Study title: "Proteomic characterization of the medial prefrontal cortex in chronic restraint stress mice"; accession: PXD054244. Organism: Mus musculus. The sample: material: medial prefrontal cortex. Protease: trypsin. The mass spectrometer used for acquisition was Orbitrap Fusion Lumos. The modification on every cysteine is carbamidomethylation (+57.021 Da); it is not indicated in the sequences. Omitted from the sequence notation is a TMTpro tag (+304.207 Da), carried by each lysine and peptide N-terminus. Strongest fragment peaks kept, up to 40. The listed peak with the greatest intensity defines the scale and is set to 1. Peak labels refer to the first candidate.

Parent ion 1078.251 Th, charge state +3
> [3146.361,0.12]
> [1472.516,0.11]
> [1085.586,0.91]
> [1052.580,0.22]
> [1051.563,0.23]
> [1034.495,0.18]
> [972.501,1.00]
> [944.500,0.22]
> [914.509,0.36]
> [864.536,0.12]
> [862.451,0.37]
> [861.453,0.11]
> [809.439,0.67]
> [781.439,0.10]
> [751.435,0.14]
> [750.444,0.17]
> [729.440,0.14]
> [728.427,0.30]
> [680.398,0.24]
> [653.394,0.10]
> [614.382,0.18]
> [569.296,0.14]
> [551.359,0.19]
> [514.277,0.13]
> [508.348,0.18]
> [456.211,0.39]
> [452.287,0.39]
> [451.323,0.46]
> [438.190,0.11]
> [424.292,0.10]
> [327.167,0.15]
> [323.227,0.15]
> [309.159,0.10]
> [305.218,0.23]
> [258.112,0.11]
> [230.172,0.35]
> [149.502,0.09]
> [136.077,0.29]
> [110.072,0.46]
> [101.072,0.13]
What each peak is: 972.501 b_5+, 1085.586 b_6+, 809.439 b_4+, 110.072 immonium H, 451.323 y_1+, 452.287 b_1+, 456.211 internal PTQE, 914.509 y_4+, 728.427 y_3+, 136.077 immonium Y, 680.398 b_3+, 305.218 tag ion, 1051.563 y_5+, 551.359 b_2+, 614.382 y_2+, 327.167 internal PTQ, 569.296 internal PTQEI, 101.072 immonium Q, 258.112 internal QE, 438.190 internal HWN, 309.159 internal PTQ-H2O, 781.439 y_10-H2O++, 424.292 a_1+
Proposed peptide: FVEEYIPTQEIQVTSIHWNYK, probability 0.99
Elemental formula: C139[13C]14H228N30[15N]4O42 | Calculated mass: 3231.7101 Da | Matched intensity: 71% | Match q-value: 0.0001 | Species: Mus musculus | Observed mass: 3231.731 Da